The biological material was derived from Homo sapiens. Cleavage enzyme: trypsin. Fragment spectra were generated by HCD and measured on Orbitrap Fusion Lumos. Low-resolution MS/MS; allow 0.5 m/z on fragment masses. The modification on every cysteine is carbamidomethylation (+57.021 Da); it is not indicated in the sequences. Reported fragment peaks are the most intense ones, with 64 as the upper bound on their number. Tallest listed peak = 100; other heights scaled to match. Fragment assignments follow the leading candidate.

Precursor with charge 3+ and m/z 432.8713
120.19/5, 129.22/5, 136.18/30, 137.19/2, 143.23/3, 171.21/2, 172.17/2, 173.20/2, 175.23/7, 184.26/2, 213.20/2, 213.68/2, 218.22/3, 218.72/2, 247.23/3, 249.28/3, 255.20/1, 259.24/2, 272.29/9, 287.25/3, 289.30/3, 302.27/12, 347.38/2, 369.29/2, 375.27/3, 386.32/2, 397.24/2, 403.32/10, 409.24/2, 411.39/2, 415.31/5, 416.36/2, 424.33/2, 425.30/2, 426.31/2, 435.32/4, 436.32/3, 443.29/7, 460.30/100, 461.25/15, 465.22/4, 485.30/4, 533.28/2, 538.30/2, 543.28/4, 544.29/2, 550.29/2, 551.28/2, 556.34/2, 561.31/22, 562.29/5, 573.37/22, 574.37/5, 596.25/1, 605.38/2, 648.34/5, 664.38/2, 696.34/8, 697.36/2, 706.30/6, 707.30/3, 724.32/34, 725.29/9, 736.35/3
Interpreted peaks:
| m/z | ion |
|---|---|
| 460.30 | y4 |
| 724.32 | b6 |
| 136.18 | imm Y |
| 573.37 | y5 |
| 561.31 | b5 |
| 461.25 | y4 13C |
| 403.32 | y3 |
| 725.29 | b6 13C |
| 272.29 | b5-H2O++ or y2-NH3 |
| 443.29 | y4-NH3 |
| 175.23 | y1 |
| 562.29 | b5 13C |
| 574.37 | y5 13C |
| 543.28 | b5-H2O |
| 375.27 | b3 |
| 736.35 | y6 |
| 289.30 | y2 |
| 287.25 | y5++ |
Best candidate: KMDGEYLGNNR, 99%
PTMs: none
Monoisotopic mass: 1295.5928 Da
Share of listed intensity explained: 69%
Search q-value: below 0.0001
Species: Homo sapiens
Measured neutral mass: 1295.592 Da
Order not shown by the fragments: K1-D3, G4-E5